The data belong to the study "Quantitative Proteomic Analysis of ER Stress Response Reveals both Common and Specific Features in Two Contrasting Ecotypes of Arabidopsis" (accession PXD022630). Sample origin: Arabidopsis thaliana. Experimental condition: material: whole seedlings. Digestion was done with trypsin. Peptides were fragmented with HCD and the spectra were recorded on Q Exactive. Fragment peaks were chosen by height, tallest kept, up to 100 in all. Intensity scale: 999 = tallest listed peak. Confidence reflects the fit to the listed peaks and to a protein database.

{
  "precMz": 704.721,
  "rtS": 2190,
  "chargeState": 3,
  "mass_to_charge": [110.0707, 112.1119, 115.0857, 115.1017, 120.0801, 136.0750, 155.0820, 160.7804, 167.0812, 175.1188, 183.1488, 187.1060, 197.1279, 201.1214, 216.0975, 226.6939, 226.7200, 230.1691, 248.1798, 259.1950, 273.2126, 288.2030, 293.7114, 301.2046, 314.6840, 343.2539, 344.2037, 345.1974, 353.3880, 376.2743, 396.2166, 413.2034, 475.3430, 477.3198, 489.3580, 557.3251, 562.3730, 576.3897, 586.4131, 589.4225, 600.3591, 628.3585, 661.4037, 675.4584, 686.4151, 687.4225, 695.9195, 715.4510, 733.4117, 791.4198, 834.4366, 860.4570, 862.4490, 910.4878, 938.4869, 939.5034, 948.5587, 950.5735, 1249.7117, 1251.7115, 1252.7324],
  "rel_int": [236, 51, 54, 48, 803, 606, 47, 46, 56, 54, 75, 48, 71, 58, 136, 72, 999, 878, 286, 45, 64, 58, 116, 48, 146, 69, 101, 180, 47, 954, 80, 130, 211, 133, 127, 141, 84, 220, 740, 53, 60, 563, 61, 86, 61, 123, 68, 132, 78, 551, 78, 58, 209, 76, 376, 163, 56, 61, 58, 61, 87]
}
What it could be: {"[+229.1629]-AAGQAYFITNMEPIK[+229.1629]": "99%"}
Mods: a TMT 6/10/11-plex tag on the N-terminus and a TMT 6/10/11-plex tag on K15
Calculated monoisotopic mass: 2111.1491 Da
Share of listed intensity explained: 59%
Annotation:
ion	m/z
y1	376.2743
y2	489.3580
y3	586.4131
y3^2	293.7114
y4	715.4510
b1	301.2046
b4	557.3251
b5	628.3585
b6	791.4198
b7	938.4869
y13-NH3^2	862.4490
a1	273.2126
a5	600.3591
a7	910.4878
int TN	216.0975
F immonium	120.0801
Y immonium	136.0750
whole tag	230.1691
b7 13C	939.5034